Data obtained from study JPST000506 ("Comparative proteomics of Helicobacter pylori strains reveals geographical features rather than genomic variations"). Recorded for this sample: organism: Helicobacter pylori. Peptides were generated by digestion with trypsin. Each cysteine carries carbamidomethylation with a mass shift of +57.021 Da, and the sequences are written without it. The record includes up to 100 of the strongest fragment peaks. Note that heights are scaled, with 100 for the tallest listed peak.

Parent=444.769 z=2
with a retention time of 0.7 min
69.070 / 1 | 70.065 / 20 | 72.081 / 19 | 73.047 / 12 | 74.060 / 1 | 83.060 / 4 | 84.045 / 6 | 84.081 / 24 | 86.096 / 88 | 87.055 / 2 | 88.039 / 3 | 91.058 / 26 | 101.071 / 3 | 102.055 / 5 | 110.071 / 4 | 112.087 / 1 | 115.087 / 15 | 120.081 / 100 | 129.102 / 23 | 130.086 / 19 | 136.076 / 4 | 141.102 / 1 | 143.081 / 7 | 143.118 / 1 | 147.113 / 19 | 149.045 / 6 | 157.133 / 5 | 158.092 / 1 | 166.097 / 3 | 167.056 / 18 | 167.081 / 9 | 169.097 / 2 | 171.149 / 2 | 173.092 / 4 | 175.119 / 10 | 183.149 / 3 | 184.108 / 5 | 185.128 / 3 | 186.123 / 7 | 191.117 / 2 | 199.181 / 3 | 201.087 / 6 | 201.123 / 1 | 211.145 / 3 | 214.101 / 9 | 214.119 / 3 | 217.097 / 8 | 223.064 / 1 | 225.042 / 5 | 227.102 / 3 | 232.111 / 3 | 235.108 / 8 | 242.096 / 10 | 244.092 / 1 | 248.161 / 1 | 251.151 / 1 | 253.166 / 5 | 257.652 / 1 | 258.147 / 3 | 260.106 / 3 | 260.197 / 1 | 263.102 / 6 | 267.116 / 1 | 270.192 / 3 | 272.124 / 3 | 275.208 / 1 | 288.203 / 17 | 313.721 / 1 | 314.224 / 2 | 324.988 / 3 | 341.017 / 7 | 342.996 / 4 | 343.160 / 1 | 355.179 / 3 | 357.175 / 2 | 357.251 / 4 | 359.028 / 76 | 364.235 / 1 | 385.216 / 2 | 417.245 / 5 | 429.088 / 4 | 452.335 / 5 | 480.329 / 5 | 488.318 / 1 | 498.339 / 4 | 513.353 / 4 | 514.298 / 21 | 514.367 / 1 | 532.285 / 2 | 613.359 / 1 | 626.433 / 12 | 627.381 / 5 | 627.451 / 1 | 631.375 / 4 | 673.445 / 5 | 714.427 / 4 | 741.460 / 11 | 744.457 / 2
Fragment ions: y(1) +K = 147.113; y(2) +L = 260.197; y(3) +P = 357.251; y(4) +R = 513.353; y(5) +L = 626.433; y(5)++ = 313.721; y(6) +D = 741.460; b(2) +FD = 263.102; b(4) +LR = 532.285; y(1)-H2O = 129.102; y(1)-NH3 = 130.086; a(2) = 235.108; int DLR = 385.216; int LRPL = 480.329; immonium P = 70.065; immonium K-NH3 = 84.081; immonium L/I = 86.096; immonium D = 88.039; immonium R-NH3 = 112.087; immonium F = 120.081
Assignment: FDLRPLK
Estimated confidence: 0.99
Mods: none | Chemical formula: C42H69N11O10 | Share of listed intensity explained: 44% | Bonds covered: 6 of 6 | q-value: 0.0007 | Measured neutral mass: 887.523 Da